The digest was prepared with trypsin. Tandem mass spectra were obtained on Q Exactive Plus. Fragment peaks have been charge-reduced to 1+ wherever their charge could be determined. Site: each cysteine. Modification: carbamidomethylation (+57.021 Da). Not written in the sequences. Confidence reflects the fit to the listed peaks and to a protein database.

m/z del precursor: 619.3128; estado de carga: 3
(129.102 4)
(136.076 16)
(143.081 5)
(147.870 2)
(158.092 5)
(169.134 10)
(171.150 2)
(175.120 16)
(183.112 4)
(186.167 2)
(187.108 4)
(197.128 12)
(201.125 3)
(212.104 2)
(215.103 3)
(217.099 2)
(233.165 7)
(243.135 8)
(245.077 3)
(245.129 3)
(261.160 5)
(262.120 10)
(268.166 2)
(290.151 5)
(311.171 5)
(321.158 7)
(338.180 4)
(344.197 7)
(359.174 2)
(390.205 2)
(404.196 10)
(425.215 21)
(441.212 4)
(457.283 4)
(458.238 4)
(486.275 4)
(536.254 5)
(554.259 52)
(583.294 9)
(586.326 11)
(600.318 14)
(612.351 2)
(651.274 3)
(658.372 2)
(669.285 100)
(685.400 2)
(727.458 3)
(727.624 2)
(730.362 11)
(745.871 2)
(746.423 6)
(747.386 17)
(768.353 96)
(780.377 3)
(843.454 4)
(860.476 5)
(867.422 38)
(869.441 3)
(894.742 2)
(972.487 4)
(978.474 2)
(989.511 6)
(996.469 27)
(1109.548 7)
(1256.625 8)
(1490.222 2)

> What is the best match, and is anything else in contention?
  AAFNPVFLEVVDESYR [99%]

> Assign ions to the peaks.
136.076  Y immonium
143.081  b2
158.092  y1-NH3
169.134  internal PV-CO
175.120  y1
187.108  internal VD-CO
197.128  internal PV
212.104  internal NP
215.103  internal VD
233.165  internal FL-CO
243.135  internal LE
245.077  internal DE
261.160  internal FL
262.120  internal FN
290.151  b3
311.171  internal NPV
321.158  y2-NH3
338.180  y2
344.197  internal PVF
359.174  internal FNP
390.205  internal FLE
404.196  b4
425.215  y3
457.283  internal PVFL
458.238  internal FNPV
536.254  y4-H2O
554.259  y4
583.294  b6-NH3
586.326  internal PVFLE
600.318  b6
651.274  y5-H2O
669.285  y5
685.400  internal PVFLEV
730.362  b7-NH3
747.386  b7
768.353  y6
843.454  b8-NH3
860.476  b8
867.422  y7
972.487  b9-NH3
989.511  b9
996.469  y8
1109.548  y9
1256.625  y10

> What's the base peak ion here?
You are looking at y5 at m/z 669.285, which corresponds to the last 5 residues (DESYR), charge 1+.

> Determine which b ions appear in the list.
b2, b3, b4, b6, b7, b8 and b9.

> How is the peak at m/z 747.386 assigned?
The ion at m/z 747.386 is b7, corresponding to the first 7 residues (AAFNPVF), charge 1+.

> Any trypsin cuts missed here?
No.